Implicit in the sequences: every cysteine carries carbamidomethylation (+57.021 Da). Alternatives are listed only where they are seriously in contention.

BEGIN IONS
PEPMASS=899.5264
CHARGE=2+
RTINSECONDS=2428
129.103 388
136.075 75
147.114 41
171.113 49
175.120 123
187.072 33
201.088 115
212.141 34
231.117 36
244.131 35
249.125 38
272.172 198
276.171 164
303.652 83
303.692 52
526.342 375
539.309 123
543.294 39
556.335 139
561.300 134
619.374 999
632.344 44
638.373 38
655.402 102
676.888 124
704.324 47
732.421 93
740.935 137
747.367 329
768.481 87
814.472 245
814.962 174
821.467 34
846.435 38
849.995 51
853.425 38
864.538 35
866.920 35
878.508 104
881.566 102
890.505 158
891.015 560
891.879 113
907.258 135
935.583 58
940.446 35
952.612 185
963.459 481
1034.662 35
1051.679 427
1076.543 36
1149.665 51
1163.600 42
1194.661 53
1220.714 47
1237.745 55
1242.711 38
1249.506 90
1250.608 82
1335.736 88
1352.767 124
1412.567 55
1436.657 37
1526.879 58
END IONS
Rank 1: VAFKDADVALLVGARPR
Chance of being right: 0.99
PTMs: none; Formula: C81H136N24O22; Calculated monoisotopic mass: 1797.0261 Da; Precursor error: +6.8 ppm; Explained intensity: 70%; Neutral mass: 1797.038 Da
Fragment ions: 175.12: y1; 272.17: y2; 556.34: y5; 655.40: y6; 768.48: y7; 881.57: y8; 952.61: y9; 1051.68: y10; 526.34: y10(2+); 1237.75: y12; 619.37: y12(2+); 1352.77: y13; 676.89: y13(2+); 740.94: y14(2+); 814.47: y15(2+); 850.00: y16(2+); 171.11: b2; 561.30: b5; 632.34: b6; 747.37: b7; 846.44: b8; 1242.71: b12; 1526.88: b15; 539.31: y5-NH3; 638.37: y6-NH3; 864.54: y8-NH3; 935.58: y9-NH3; 1034.66: y10-NH3; 1149.67: y11-NH3; 1220.71: y12-NH3; 1335.74: y13-NH3; 732.42: y14-NH3(2+); 543.29: b5-H2O; 890.51: parent-H2O(2+); 891.02: parent-NH3(2+); 187.07: internal-DA; 244.13: internal-KD; 276.17: internal-FK

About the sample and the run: Sample species: Burkholderia sp. H5.7(2011). enzyme=trypsin. Spectra were acquired on Q Exactive.